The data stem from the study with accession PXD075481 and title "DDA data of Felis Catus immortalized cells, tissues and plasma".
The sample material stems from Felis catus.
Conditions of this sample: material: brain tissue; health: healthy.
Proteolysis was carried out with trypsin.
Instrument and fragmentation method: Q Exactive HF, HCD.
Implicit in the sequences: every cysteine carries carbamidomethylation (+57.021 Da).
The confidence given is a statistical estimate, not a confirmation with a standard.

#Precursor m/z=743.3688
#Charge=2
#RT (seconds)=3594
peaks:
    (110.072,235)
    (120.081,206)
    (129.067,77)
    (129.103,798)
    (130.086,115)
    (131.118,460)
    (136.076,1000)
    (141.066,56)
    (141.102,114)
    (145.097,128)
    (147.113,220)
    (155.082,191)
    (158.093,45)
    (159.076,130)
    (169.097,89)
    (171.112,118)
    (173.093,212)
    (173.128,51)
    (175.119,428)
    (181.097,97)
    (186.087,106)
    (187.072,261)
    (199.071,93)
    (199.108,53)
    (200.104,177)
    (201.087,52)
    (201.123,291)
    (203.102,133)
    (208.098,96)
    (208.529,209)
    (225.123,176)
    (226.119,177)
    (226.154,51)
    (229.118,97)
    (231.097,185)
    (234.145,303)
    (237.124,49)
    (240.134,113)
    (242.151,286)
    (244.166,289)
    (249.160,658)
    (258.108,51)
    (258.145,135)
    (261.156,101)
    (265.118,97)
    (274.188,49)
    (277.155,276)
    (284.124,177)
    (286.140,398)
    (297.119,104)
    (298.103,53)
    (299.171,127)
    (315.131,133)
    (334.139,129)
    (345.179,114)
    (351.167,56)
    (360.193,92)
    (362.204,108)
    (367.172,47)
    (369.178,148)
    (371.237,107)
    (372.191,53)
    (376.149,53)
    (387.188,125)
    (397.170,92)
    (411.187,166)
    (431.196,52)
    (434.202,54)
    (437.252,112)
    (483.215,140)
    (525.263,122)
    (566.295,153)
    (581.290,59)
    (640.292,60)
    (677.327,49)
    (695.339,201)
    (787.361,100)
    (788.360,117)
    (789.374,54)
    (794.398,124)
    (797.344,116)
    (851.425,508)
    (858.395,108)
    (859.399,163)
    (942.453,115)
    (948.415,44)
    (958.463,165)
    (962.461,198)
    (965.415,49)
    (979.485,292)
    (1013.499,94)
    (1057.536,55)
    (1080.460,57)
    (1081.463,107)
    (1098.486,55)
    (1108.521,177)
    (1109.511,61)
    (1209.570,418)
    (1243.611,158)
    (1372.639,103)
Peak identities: 175.119 is y(1) | 274.188 is y(2) | 437.252 is y(3) | 566.295 is y(4) | 695.339 is y(5) | 794.398 is y(6) | 851.425 is y(7) | 979.485 is y(8) | 1108.521 is y(9) | 1209.570 is y(10) | 1372.639 is y(11) | 277.155 is b(2) | 158.093 is y(1)-NH3 | 677.327 is y(5)-H2O | 962.461 is y(8)-NH3 | 360.193 is b(3)-H2O | 249.160 is a(2) | 286.140 is int. GVE | 297.119 is int. EQG-H2O | 315.131 is int. EQG | 136.076 is immonium Y
Leading candidate: IYTEQGVEEYVR
Conf.: 99%
PTMs: none | Elemental formula: C66H100N16O23 | Calculated mass: 1484.7147 Da | Mass error: +5.6 ppm | Intensity explained: 34% | Organism: Felis catus
Probably mixed in: LQGEVVAFDYQSK, 2+, precursor 742.38. Ions: 147.113 is y(1) | 234.145 is y(2) | 242.151 is b(2) | 299.171 is b(3) | 362.204 is y(3) | 525.263 is y(4) | 640.292 is y(5) | 787.361 is y(6) | 858.395 is y(7)